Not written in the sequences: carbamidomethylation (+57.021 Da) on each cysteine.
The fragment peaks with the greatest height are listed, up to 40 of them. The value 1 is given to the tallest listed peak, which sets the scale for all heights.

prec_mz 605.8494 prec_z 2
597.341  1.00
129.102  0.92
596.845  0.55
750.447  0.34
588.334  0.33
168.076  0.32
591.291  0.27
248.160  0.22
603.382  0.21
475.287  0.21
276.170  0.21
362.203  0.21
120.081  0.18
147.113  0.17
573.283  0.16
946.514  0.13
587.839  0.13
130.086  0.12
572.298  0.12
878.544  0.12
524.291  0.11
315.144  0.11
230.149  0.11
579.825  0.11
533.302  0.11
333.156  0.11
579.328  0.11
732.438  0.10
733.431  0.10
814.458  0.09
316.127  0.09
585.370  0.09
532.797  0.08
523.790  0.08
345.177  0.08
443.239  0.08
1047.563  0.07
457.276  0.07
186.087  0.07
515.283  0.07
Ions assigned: precursor-NH3 2+ 597.341; y1-H2O 129.102; precursor-H2O 2+ 596.845; y6 750.447; b2-H2O 168.076; b5-NH3 591.291; y2 248.160; y5 603.382; y4 475.287; internal FK 276.170; y3 362.203; imm(F) 120.081; y1 147.113; b8-NH3 946.514; y1-NH3 130.086; y7 878.544; b3-H2O 315.144; y2-H2O 230.149; y9-NH3 2+ 533.302; b3 333.156; y6-H2O 732.438; b3-NH3 316.127; y5-H2O 585.370; b9 2+ 532.797; b9-H2O 2+ 523.790; y3-NH3 345.177; b4-H2O 443.239; b9-NH3 1047.563; y4-H2O 457.276; b2 186.087
Best candidate: QGFKFKLNTK
Match confidence: 99%
Modified residues: none | Molecular formula: C57H91N15O14 | Precursor error: -2.3 ppm | Explained intensity: 83% | Backbone bonds with an ion: 8 of 9 | Source protein: Dihydrolipoyl dehydrogenase, mitochondrial (DLD, P09622) | Location: 268-277 | Organism: Homo sapiens | Order taken from the database: Q1-G2

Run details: In terms of species, the sample is from Homo sapiens. Enzyme: trypsin. Frag. method: HCD.